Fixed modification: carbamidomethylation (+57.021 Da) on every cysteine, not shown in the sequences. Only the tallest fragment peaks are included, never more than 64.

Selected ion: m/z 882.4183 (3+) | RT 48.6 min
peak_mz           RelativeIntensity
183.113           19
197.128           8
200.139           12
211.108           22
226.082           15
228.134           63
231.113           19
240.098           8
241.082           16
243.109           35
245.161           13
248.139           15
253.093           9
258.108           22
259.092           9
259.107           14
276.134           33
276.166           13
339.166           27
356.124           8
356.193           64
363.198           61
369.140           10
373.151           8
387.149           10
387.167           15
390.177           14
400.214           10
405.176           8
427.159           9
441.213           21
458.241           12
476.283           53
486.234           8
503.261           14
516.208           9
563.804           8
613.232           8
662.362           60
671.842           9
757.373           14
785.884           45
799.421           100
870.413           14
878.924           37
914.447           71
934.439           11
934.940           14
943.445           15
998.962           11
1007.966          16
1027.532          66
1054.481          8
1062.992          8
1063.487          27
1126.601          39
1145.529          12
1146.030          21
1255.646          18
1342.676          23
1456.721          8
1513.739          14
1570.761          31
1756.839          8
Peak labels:
200.139 → a2
211.108 → b2-NH3
228.134 → b2
240.098 → internal QE-H2O
241.082 → internal EE-H2O
243.109 → internal NQ
248.139 → internal QF-CO
253.093 → internal DH
258.108 → internal QE
259.092 → internal EE
276.134 → internal QF
276.166 → y2
339.166 → b3-NH3
356.193 → b3
363.198 → y3
369.140 → internal QEE-H2O
373.151 → internal EWG
387.149 → internal QEE
387.167 → internal FQE-H2O
390.177 → internal NQF
400.214 → y6++
405.176 → internal FQE
476.283 → y4
486.234 → b4-NH3
503.261 → b4
563.804 → y9++
662.362 → y5
671.842 → y11++
757.373 → y13++
785.884 → y14++
799.421 → y6
870.413 → y15-NH3++
878.924 → y15++
914.447 → y7
934.439 → y16-H2O++
934.940 → y16-NH3++
943.445 → y16++
998.962 → y17-H2O++
1007.966 → y17++
1027.532 → y8
1062.992 → y18-H2O++
1063.487 → y18-NH3++
1126.601 → y9
1145.529 → y19++
1146.030 → y19++ isotope
1255.646 → y10
1342.676 → y11
1456.721 → y12
1513.739 → y13
1570.761 → y14
1756.839 → y15
Proposed sequence: LNQFQEEWGGNSEVIDHWLSTR [99%]
Chemical formula: C117H169N33O38
Theoretical neutral mass: 2644.2306 Da
Mass error: +0.9 ppm
Matched intensity: 89%
Protein: Regulator of RNA polymerase sigma (70) subunit (VSAL_I2854, B6ENC0)
Protein positions: 14-35
Organism: Aliivibrio salmonicida
Order taken from the database: L1-N2, T21-R22

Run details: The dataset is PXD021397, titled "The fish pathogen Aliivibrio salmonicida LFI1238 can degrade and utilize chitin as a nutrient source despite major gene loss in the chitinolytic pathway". The sample material stems from Aliivibrio salmonicida LFI1238. Conditions of this sample: strain: LFI1238; medium: minimal medium with 1% beta-chitin as sole carbon source; time: mid-exponential phase. The digestion used trypsin. The mass spectrometer used was Q Exactive, with HCD as the fragmentation method.